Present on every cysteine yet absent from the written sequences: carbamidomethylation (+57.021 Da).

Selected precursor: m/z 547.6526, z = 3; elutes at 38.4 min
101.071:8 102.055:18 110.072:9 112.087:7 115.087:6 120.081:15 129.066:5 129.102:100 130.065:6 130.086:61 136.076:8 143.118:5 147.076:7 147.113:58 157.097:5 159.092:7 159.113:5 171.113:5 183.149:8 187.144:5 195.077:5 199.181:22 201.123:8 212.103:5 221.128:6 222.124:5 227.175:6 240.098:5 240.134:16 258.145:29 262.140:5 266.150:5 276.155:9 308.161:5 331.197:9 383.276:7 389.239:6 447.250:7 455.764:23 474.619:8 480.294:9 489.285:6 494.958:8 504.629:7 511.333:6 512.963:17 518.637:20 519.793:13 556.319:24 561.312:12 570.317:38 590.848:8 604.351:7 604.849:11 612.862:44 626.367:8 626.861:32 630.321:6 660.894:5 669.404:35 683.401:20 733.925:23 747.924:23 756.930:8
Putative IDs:
1. RLLQQRDQTILEK (confident, 99%)
PTMs: none; Formula: C70H125N23O22; Theoretical neutral mass: 1639.9370 Da; Precursor mass error: -0.6 ppm; Cleavages seen: 8 of 12; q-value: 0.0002; Organism: Mus musculus; Measured neutral mass: 1639.936 Da; Order not shown by the fragments: R1-L3, Q5-D7
What each peak is: immonium Q = 101.071, immonium E = 102.055, immonium R-NH3 = 112.087, y1-H2O = 129.102, y1-NH3 = 130.086, y1 = 147.113, y2-H2O = 258.145, y2 = 276.155, b3 = 383.276, y3 = 389.239, b7-NH3²⁺ = 447.250, b7²⁺ = 455.764, b4 = 511.333, b8²⁺ = 519.793, b9-H2O²⁺ = 561.312, b9²⁺ = 570.317, b10²⁺ = 626.861, b11²⁺ = 683.401, y12-H2O²⁺ = 733.925, b12²⁺ = 747.924

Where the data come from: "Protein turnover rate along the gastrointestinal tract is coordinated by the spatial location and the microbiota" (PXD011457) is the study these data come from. Source species: Mus musculus. Sample conditions: fraction: SAX fraction pH 11. Proteins were proteolysed with trypsin. MS/MS fragmentation: HCD.